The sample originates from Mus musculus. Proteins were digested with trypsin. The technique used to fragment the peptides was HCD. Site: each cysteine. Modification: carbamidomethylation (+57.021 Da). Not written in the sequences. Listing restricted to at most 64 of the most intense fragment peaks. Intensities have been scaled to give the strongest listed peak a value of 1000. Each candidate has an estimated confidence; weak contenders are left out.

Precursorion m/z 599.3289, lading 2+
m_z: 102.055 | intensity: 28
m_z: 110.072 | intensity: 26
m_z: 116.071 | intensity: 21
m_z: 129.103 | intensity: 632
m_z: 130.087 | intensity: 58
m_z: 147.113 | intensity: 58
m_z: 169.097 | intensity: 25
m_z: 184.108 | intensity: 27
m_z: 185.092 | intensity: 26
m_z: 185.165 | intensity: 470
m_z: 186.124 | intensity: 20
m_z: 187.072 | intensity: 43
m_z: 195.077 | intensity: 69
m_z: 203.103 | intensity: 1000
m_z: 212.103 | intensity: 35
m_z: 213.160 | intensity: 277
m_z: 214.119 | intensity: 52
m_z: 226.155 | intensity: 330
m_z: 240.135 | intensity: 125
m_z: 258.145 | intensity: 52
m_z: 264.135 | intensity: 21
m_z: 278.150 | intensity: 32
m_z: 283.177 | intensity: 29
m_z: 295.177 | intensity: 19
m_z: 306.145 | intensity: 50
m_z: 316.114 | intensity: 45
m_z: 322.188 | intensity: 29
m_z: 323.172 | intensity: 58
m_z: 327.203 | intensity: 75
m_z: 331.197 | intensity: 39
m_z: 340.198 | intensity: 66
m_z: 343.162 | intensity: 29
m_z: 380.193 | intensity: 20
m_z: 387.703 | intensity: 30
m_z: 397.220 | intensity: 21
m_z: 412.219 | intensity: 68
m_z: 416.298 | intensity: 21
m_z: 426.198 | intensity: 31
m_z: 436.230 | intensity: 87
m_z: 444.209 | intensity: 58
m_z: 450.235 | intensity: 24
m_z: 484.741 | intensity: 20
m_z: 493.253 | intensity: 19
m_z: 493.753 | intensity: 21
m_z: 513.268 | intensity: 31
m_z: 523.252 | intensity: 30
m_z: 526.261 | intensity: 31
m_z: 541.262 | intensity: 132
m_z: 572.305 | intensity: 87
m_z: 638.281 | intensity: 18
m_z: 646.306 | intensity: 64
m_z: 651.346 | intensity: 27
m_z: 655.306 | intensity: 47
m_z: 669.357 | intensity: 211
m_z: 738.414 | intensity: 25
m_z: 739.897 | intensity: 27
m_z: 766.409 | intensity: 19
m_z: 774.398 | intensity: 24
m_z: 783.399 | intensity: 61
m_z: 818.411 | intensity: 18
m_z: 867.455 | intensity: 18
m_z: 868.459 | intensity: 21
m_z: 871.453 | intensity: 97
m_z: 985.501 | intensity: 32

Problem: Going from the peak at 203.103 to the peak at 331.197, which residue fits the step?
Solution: It works out to 128.094, which fits lysine (K) (residue mass 128.095).

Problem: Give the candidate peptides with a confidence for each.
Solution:
  IVNPKGEEKPS (0.99)

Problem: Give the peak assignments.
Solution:
203.103,y2
185.165,a2
226.155,internal PK
213.160,b2
669.357,internal PKGEEK
541.262,internal PKGEE
240.135,internal EK-H2O
871.453,y8
436.230,y8^2
327.203,b3
412.219,internal PKGE
340.198,internal NPK
646.306,y6
444.209,internal KGEE
258.145,internal EK
214.119,internal VN
316.114,internal GEE
187.072,internal GE
331.197,y3
212.103,internal NP
985.501,y9
387.703,y7^2
283.177,internal PKG
102.055,imm(E)
184.108,internal NP-CO
185.092,y2-H2O
738.414,b7
774.398,y7
493.753,y9^2 iso1
397.220,internal NPKG
484.741,y9-NH3^2
186.124,internal KG
493.253,y9^2
867.455,b8

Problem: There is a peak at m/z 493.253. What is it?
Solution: You are looking at y9^2 at m/z 493.253, which corresponds to the last 9 residues (NPKGEEKPS), charge 2+.